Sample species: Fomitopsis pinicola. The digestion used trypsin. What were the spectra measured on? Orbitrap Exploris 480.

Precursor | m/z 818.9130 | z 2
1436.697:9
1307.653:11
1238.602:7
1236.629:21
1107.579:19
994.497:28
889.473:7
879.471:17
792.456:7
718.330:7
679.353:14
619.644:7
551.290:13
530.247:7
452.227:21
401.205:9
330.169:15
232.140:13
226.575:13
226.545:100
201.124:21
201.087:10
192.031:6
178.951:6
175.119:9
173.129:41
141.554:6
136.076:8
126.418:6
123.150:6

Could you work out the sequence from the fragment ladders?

The precursor, m/z 818.9130 with charge state 2+, has neutral mass 1635.811 Da.

y-ion ladder, read starting at the C-terminus, from H2O plus a proton (19.018):
y1 175.119: +156.101 = R
y2 232.140: +57.021 = G
y4 452.227: +220.087 = a gap that fits G + Y (order open)
y5 551.290: +99.063 = V
y6 679.353: +128.063 = Q
y8 879.471: +200.118 = a gap that fits L/I + S, or T + V (order open)
y9 994.497: +115.026 = D
y10 1107.579: +113.082 = L/I
y11 1236.629: +129.050 = E
y12 1307.653: +71.024 = A
y13 1436.697: +129.044 = E
MH+ exceeds the last y ion by 200.12, corresponding to a gap that fits L/I + S, or T + V (order open)

The b ladder begins at 1.007 (a proton) and is read from the N-terminus:
b2 201.124: +200.117 = a gap that fits L/I + S, or T + V (order open)
b3 330.169: +129.045 = E
b4 401.205: +71.036 = A
b5 530.247: +129.042 = E

From these steps alone: [gap 200.117]EAELD[gap 200.118]QV[gap 220.087]GR. L is written for L/I.

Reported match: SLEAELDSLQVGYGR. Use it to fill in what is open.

The gap of 200.117 is SL, calculated 200.116.
The gap of 200.118 is SL, calculated 200.116.
The gap of 220.087 is GY, calculated 220.085.
Its calculated mass is 1635.810 Da, and the precursor gives 1635.811.

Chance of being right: 0.99
Peak assignments: 136.076 = imm Y | 173.129 = a2 | 175.119 = y1 | 201.087 = internal-EA | 201.124 = b2 | 232.140 = y2 | 330.169 = b3 | 401.205 = b4 | 452.227 = y4 | 530.247 = b5 | 551.290 = y5 | 679.353 = y6 | 879.471 = y8 | 994.497 = y9 | 1107.579 = y10 | 1236.629 = y11 | 1307.653 = y12 | 1436.697 = y13